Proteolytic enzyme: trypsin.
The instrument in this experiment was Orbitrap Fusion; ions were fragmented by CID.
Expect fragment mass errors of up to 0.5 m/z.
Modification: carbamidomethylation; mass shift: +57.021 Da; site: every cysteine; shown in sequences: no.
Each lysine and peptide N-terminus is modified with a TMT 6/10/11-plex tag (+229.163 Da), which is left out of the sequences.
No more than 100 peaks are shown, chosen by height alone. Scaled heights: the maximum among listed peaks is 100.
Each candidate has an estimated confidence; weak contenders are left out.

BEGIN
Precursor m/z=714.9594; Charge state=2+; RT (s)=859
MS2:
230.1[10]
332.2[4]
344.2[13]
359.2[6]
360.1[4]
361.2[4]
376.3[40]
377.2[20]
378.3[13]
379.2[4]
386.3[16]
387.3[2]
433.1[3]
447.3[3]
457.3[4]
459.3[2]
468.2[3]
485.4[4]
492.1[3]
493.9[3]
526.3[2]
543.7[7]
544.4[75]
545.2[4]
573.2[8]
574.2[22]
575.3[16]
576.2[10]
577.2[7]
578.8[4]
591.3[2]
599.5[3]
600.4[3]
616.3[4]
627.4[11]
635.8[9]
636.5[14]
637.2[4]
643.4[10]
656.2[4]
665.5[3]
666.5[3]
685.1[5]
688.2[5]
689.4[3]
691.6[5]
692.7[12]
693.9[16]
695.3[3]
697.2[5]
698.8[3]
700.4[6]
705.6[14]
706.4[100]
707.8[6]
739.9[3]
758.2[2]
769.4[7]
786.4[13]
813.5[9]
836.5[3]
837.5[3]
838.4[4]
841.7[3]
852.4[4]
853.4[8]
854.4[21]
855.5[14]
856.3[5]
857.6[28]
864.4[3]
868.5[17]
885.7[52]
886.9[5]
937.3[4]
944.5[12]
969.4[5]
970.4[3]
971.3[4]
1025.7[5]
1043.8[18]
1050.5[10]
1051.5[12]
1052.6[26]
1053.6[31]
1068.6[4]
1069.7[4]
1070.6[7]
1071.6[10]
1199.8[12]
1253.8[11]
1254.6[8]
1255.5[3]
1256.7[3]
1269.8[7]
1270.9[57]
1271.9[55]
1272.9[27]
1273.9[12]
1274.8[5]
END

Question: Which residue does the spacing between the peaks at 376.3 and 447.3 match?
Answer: The gap equals 71.0 and corresponds to alanine (A), which has a residue mass of 71.0.

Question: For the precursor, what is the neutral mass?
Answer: Multiplying (m/z − 1.00728) by 2 gives a neutral mass of 1427.904 Da.

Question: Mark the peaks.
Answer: 359.2 y1-NH3, 376.3 y1, 386.3 b1, 387.3 b1 isotope, 447.3 y2, 457.3 a2, 485.4 b2, 544.4 y3, 545.2 y3 isotope, 643.4 y4, 706.4 p-H2O 2+, 769.4 b5-NH3, 786.4 b5, 813.5 y6, 857.6 a6, 868.5 b6-NH3, 885.7 b6, 944.5 y7, 1053.6 b8

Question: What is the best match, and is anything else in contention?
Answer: RVMGLVPAK
Probability correct: 99%

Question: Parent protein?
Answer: Fatty acid synthase (FASN, P49327), residues 1612 to 1620.

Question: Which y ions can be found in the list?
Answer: y1, y2, y3, y4, y6 and y7.

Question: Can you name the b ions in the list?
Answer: b1, b2, b5, b6 and b8.